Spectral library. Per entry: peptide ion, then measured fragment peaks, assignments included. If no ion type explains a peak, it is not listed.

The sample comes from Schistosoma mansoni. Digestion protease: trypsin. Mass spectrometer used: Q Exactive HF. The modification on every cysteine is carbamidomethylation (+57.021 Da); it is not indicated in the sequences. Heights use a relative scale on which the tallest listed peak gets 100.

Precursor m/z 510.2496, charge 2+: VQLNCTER
(72.081, 65) (imm. V)
(84.045, 4) (imm. E-H2O)
(86.097, 33) (imm. L/I)
(87.055, 1) (imm. N)
(101.071, 2) (imm. Q)
(102.055, 1) (imm. E)
(175.118, 10) (y1)
(200.139, 65) (a2)
(211.107, 9) (b2-NH3)
(228.133, 37) (b2)
(304.160, 2) (y2)
(405.209, 3) (y3)
(451.712, 2) (y7-H2O^2)
(565.239, 7) (y4)
(662.252, 2) (y5-NH3)
(679.281, 31) (y5)
(775.339, 2) (y6-NH3)
(792.365, 100) (y6)
(903.397, 10) (y7-NH3)
(920.425, 2) (y7)
Estimated probability: 0.99

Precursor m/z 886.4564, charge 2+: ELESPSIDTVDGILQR
(167.082, 3) (int(SP-H2O))
(175.119, 10) (y1)
(185.092, 11) (int(SP))
(199.071, 6) (int(ES-H2O))
(215.138, 22) (a2)
(217.081, 4) (int(ES))
(225.123, 15) (b2-H2O)
(243.134, 11) (b2)
(280.165, 2) (int(PSI-H2O))
(298.177, 3) (int(PSI))
(354.165, 12) (b3-H2O)
(413.203, 7) (int(PSID))
(416.261, 11) (y3)
(441.198, 5) (b4-H2O)
(586.365, 58) (y5)
(701.395, 20) (y6)
(800.464, 14) (y7)
(901.504, 29) (y8)
(1016.536, 65) (y9)
(1129.615, 15) (y10)
(1216.658, 24) (y11)
(1313.704, 100) (y12)
(1400.734, 27) (y13)
(1529.790, 8) (y14)
Estimated probability: 0.99

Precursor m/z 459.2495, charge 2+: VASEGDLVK
(72.081, 100) (imm. V)
(84.045, 1) (imm. E-H2O)
(84.081, 24) (imm. K-NH3)
(86.097, 13) (imm. L/I)
(129.102, 75) (y1-H2O)
(130.086, 5) (y1-NH3)
(143.117, 35) (a2)
(147.112, 6) (y1)
(171.112, 18) (b2)
(240.133, 1) (b3-H2O)
(246.180, 5) (y2)
(286.139, 3) (int(GDL))
(302.098, 1) (int(EGD))
(359.263, 6) (y3)
(389.130, 8) (int(SEGD))
(531.312, 16) (y5)
(654.306, 2) (b7-H2O)
(660.353, 5) (y6)
(747.386, 38) (y7)
(800.413, 5) (y8-H2O)
(818.424, 17) (y8)
Estimated probability: 0.99

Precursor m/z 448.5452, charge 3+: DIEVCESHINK
(102.055, 4) (imm. E)
(110.071, 7) (imm. H)
(129.102, 12) (y1-H2O)
(130.086, 6) (y1-NH3)
(133.043, 10) (imm. C(cam))
(147.113, 6) (y1)
(201.123, 100) (a2)
(211.107, 3) (b2-H2O)
(223.155, 3) (int(HI-CO))
(225.098, 6) (int(SH))
(229.118, 6) (b2)
(244.129, 2) (y2-NH3)
(251.150, 4) (int(HI))
(260.106, 1) (int(VC))
(261.155, 8) (y2)
(262.085, 2) (int(CE-CO))
(290.079, 2) (int(CE))
(336.130, 3) (int(ESH-H2O))
(338.182, 4) (int(SHI))
(354.141, 4) (int(ESH))
(374.239, 5) (y3)
(377.112, 1) (int(CES))
(444.204, 1) (y7^2)
(467.225, 4) (int(ESHI))
(494.272, 2) (y4-NH3)
(511.299, 4) (y4)
(514.170, 8) (int(CESH))
(598.329, 10) (y5)
(599.260, 3) (b10^2)
(710.350, 1) (y6-NH3)
(727.375, 10) (y6)
(870.375, 2) (y7-NH3)
(887.403, 25) (y7)
Estimated probability: 0.99

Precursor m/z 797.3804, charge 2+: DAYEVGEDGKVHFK
(129.102, 21) (y1-H2O)
(130.086, 4) (y1-NH3)
(136.076, 100) (imm. Y)
(147.112, 8) (y1)
(157.097, 3) (int(VG))
(159.076, 6) (a2)
(187.071, 12) (b2)
(285.133, 12) (int(HF))
(293.113, 35) (int(YE))
(294.181, 7) (y2)
(350.134, 21) (b3)
(431.240, 33) (y3)
(479.177, 28) (b4)
(530.306, 10) (y4)
(715.425, 11) (y6)
(959.489, 8) (y8)
(1016.511, 80) (y9)
(1115.581, 43) (y10)
Estimated probability: 0.99